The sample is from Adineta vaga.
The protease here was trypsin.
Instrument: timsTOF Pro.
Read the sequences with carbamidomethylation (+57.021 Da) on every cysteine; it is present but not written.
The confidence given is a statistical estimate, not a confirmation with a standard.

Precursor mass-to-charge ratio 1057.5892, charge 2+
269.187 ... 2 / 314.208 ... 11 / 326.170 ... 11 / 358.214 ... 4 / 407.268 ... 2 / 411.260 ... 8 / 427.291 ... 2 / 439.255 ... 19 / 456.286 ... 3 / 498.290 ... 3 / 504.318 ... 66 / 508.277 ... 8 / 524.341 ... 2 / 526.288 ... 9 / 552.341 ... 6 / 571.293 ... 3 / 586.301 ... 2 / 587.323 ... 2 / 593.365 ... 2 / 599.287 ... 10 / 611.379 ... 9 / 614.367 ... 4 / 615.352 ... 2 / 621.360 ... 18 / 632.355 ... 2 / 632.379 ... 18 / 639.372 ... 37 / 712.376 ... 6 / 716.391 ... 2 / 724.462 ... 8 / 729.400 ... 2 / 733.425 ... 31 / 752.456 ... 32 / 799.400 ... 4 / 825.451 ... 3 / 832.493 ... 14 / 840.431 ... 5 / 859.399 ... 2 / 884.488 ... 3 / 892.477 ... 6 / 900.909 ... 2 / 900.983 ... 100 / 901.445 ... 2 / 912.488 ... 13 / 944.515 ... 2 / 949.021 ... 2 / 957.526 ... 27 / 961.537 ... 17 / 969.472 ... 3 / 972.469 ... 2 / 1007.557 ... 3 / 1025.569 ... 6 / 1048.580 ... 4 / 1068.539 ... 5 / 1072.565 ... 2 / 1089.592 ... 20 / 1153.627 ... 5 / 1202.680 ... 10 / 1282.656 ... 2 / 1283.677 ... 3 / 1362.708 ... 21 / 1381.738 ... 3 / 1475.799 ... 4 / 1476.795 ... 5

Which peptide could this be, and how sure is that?
SLLPDLICLQEVTQPFLK (0.99)

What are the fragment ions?
y15++ 900.98, y4 504.32, b6 639.37, b7 752.46, y6 733.43, y16++ 957.53, y11 1362.71, y9 1089.59, internal LLPD 439.26, b6-H2O 621.36, y5 632.38, y8 961.54, y7 832.49, b8 912.49, b3 314.21, internal LPD 326.17, internal PDLIC 599.29, y10 1202.68, a6 611.38, b5 526.29, a7 724.46, b4 411.26, b5-H2O 508.28, b9 1025.57, y15-NH3++ 892.48, b10 1153.63, y12 isotope 1476.80, y12 1475.80, parent-H2O++ 1048.58, internal PFL 358.21, b12 1381.74, b9-H2O 1007.56, a8 884.49, a5 498.29, y9-NH3 1072.57, y5-NH3 615.35, y8-NH3 944.52, y3 407.27, y12-H2O++ 729.40